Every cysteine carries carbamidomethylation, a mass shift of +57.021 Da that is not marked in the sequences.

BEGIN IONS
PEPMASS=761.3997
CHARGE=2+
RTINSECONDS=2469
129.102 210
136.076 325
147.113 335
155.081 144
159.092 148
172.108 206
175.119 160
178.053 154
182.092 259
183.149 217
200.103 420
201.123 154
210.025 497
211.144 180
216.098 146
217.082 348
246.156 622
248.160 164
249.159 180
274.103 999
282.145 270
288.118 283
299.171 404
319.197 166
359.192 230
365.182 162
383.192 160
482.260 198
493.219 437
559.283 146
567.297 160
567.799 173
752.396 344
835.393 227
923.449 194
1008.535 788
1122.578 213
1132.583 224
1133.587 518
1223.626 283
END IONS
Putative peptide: QAVTNPTNTLYATK (prob. 0.99)
Modifications: none
Error: +0.9 ppm
Share of listed intensity explained: 41%
Observed mass: 1520.785 Da
Peak identities: 129.102: y_1-H2O+; 136.076: Y immonium; 147.113: y_1+; 172.108: a_2+; 182.092: b_2-H2O+; 200.103: b_2+; 248.160: y_2+; 282.145: b_3-NH3+; 299.171: b_3+; 319.197: y_3+; 383.192: b_4-NH3+; 482.260: y_4+; 752.396: parent-H2O++; 1008.535: y_9+; 1122.578: y_10+; 1223.626: y_11+

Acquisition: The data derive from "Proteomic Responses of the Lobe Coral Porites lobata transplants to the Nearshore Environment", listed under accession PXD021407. The sample was prepared from Porites lobata. Experimental condition: material: coral fragment; extract: host S9 post-mitochondrial protein fraction, tryptic digest. Peptides were generated by digestion with trypsin. Recorded with HCD fragmentation (instrument: Q Exactive).